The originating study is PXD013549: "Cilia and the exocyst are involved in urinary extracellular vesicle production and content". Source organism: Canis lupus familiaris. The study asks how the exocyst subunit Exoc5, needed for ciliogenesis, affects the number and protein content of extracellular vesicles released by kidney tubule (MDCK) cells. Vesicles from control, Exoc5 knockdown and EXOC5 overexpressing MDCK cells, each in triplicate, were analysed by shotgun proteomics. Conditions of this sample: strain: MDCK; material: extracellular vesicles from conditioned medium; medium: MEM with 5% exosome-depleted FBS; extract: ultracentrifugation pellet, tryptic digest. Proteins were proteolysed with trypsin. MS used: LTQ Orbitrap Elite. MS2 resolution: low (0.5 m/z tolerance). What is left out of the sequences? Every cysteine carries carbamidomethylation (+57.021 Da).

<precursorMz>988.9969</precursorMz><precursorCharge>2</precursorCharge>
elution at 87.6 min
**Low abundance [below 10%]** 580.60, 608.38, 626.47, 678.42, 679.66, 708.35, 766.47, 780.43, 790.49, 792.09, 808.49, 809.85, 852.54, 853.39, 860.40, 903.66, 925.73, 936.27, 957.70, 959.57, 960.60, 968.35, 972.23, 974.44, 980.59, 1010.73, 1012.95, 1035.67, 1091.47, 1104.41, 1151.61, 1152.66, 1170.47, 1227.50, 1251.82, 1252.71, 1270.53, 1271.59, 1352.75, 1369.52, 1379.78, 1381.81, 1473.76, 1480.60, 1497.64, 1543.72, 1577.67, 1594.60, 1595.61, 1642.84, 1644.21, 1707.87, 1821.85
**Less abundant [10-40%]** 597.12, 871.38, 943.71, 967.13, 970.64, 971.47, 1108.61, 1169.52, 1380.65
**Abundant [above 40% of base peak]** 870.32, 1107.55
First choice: LRLPQVTPSDSGEYVCR
Probability correct: 99%
Monoisotopic mass: 1975.9786 Da
Intensity explained: 64%
Backbone bonds with an ion: 10 of 16
Observed mass: 1975.979 Da
Explained peaks: 597.12 -> y4; 608.38 -> b5; 708.35 -> y5-H2O; 780.43 -> a7; 790.49 -> b7-H2O; 808.49 -> b7; 853.39 -> y7-NH3; 870.32 -> y7; 871.38 -> y7 13C; 974.44 -> b9-H2O; 1107.55 -> b10; 1108.61 -> b10 13C; 1169.52 -> y10; 1170.47 -> y10 13C; 1270.53 -> y11; 1271.59 -> y11 13C; 1369.52 -> y12; 1380.65 -> b13; 1381.81 -> b13 13C; 1480.60 -> y13-NH3; 1497.64 -> y13; 1543.72 -> b14; 1577.67 -> y14-NH3; 1594.60 -> y14; 1595.61 -> y14 13C; 1642.84 -> b15; 1707.87 -> y15